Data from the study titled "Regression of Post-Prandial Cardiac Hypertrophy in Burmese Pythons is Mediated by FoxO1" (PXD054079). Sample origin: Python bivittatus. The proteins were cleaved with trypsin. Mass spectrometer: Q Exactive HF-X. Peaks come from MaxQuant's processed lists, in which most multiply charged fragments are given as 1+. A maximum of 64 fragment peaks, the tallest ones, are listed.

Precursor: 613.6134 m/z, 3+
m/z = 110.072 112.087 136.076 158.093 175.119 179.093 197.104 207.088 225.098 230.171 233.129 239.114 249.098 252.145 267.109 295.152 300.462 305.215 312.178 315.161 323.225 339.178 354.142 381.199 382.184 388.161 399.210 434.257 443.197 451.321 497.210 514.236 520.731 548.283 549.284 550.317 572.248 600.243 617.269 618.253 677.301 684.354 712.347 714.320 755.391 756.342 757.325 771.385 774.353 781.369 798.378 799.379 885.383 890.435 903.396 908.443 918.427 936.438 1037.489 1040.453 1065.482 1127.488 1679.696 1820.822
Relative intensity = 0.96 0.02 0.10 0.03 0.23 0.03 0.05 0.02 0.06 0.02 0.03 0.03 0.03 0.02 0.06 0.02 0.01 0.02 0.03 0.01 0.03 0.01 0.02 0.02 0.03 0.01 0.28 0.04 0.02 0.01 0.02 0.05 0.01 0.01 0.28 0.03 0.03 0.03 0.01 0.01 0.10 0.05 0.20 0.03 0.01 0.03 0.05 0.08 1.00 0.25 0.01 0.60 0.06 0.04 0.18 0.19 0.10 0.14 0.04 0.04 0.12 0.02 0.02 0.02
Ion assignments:
immonium H	110.07
immonium R-NH3	112.09
immonium Y	136.08
y1-NH3	158.09
y1	175.12
int. SH-CO	197.10
int. SH-H2O	207.09
int. SH	225.10
int. HE-CO	239.11
int. HE-H2O	249.10
int. HE	267.11
y2-NH3	295.15
intact tag	305.22
y2	312.18
int. SHE	354.14
y3-H2O	381.20
y3-NH3	382.18
int. YSH	388.16
y3	399.21
b1	434.26
y7-H2O 2+	443.20
y4-NH3	497.21
y4	514.24
y8 2+	520.73
b2	549.28
int. PYDSH	600.24
y5	677.30
a3	684.35
b3	712.35
y6-H2O	756.34
y6-NH3	757.33
a4	771.39
y6	774.35
b4-H2O	781.37
b4	799.38
y7-H2O	885.38
y7	903.40
a5	908.44
b5-H2O	918.43
b5	936.44
a6	1037.49
y8	1040.45
b6	1065.48
y9	1127.49
First choice: [+304.2071]-EDYSHEPYDSHR
Estimated probability: 0.99
Chemical formula: C73[13C]7H112N20[15N]2O28 | Calculated monoisotopic mass: 1837.8192 Da | Error: -0.4 ppm | Explained intensity: 93% | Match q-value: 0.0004 | Protein match: Voltage-dependent L-type calcium channel subunit beta-2 (CACNB2, A0A9F5N0U1) | Species: Python bivittatus